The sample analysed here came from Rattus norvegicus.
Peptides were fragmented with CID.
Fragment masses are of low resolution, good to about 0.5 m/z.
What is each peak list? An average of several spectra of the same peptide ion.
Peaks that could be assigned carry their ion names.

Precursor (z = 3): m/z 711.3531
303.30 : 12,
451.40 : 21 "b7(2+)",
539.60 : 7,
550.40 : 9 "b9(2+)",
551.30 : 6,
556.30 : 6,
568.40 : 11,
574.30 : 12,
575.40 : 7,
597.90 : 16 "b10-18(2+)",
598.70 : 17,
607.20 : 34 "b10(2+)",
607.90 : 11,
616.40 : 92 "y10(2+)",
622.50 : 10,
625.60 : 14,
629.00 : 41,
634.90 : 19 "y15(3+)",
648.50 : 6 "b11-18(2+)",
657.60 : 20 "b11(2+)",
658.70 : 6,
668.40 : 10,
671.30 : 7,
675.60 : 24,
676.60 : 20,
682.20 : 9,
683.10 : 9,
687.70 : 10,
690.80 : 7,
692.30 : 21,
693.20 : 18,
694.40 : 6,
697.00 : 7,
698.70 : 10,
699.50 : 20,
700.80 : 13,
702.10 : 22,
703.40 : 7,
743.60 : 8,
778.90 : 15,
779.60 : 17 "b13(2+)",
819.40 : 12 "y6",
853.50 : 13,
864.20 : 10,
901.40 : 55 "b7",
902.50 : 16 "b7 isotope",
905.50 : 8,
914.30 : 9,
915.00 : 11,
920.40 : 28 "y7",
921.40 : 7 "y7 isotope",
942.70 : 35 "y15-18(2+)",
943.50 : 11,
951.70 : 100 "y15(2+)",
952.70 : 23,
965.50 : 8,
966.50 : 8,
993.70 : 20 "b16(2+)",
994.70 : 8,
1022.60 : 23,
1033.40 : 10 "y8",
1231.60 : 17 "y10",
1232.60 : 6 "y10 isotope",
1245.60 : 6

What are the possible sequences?
TEPHHIWPTLTDEEWIK, 0.99